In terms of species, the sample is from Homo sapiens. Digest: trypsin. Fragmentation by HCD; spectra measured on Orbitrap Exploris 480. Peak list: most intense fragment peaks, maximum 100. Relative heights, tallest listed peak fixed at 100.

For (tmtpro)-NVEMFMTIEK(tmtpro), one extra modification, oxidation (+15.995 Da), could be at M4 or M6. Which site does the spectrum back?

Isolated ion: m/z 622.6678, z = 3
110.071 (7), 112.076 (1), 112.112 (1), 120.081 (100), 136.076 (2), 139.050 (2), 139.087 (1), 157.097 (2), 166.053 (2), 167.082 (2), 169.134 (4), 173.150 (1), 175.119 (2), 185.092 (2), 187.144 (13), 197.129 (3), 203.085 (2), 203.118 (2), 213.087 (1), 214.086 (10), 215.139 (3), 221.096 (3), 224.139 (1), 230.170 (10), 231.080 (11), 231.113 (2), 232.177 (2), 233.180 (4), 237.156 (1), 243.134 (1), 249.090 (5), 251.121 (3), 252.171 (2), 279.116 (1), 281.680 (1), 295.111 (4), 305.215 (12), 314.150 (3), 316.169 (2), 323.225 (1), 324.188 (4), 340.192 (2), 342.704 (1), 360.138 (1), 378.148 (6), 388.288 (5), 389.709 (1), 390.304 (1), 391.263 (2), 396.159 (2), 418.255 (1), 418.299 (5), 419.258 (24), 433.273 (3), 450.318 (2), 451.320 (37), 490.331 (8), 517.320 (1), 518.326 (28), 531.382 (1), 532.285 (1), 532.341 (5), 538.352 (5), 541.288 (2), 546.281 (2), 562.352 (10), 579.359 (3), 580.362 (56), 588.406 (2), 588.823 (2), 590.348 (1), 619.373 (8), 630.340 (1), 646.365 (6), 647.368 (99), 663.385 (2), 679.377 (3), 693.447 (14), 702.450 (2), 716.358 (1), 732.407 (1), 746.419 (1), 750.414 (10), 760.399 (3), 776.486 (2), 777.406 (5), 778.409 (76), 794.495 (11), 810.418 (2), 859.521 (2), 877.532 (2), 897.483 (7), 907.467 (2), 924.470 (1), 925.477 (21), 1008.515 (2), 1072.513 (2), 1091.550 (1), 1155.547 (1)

Compatible with b4 at 778.409 and b5 at 925.477: M6. Not compatible: M4. It is on M6, making the peptide (tmtpro)-NVEMFM(ox)TIEK(tmtpro).

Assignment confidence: high, 99%
Annotated peaks: immonium F = 120.081, internal TI-CO = 187.144, internal TI-H2O = 197.129, internal TI = 215.139, internal M(ox)T-CO = 221.096, internal M(ox)T-H2O = 231.080, internal IE = 243.134, internal M(ox)T = 249.090, internal MF-CO = 251.121, internal MF = 279.116, y2-H2O++ = 281.680, internal FM(ox) = 295.111, whole tag = 305.215, internal FM(ox)T-H2O = 378.148, a1 = 391.263, internal FM(ox)T = 396.159, b1 = 419.258, y1 = 451.320, a2 = 490.331, b2 = 518.326, y2-H2O = 562.352, y2 = 580.362, a3 = 619.373, b3-NH3 = 630.340, b3 = 647.368, y3 = 693.447, a4 = 750.414, b4-H2O = 760.399, y4-H2O = 776.486, b4 = 778.409, y4 = 794.495, y5-CH4SO = 877.532, a5 = 897.483, b5-H2O = 907.467, b5 = 925.477, b6-CH4SO = 1008.515, b6 = 1072.513, b7-H2O = 1155.547